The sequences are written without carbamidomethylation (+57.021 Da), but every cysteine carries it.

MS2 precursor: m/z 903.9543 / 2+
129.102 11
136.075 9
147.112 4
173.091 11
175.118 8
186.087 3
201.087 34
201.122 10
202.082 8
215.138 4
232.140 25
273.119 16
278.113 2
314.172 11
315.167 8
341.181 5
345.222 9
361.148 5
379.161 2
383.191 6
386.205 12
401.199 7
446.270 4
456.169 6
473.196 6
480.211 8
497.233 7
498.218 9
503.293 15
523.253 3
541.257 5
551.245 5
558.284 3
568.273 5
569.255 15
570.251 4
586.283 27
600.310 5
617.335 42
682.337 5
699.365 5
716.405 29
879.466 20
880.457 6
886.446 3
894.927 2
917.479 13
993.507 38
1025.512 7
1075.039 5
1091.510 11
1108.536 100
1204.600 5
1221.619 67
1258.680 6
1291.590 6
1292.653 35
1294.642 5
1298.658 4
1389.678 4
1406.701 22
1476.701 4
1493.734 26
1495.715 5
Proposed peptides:
1. AEISNAIDNYVNGTIGR (firm)
Molecular formula: C76H123N23O28 | Matched intensity: 83% | Species: Nasonia vitripennis | Observed mass: 1805.894 Da
Labelled peaks: 1108.536 y10, 1221.619 y11, 617.335 y6, 993.507 y9, 1292.653 y12, 201.087 b2, 716.405 y7, 586.283 b6, 1493.734 y14, 232.140 y2, 1406.701 y13, 879.466 y8, 273.119 internal SNA, 503.293 y5, 569.255 b6-NH3, 386.205 internal ISNA, 314.172 b3, 173.091 a2, 201.122 internal IS, 136.075 Imm-Y, 498.218 b5-NH3, 345.222 y3, 175.118 y1, 202.082 internal SN, 315.167 internal ISN, 401.199 b4, 497.233 b5-H2O, 383.191 b4-H2O, 699.365 b7, 682.337 b7-NH3, 1204.600 y11-NH3, 600.310 y6-NH3, 568.273 b6-H2O, 1389.678 y13-NH3, 446.270 y4, 215.138 internal TI, 1476.701 y14-NH3, 186.087 internal NA, 558.284 a6, 278.113 internal NY

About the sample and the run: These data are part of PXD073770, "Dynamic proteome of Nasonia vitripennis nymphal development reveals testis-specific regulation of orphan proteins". The sample was prepared from Nasonia vitripennis. Digestion of the proteins employed trypsin. Source instrument: Q Exactive HF.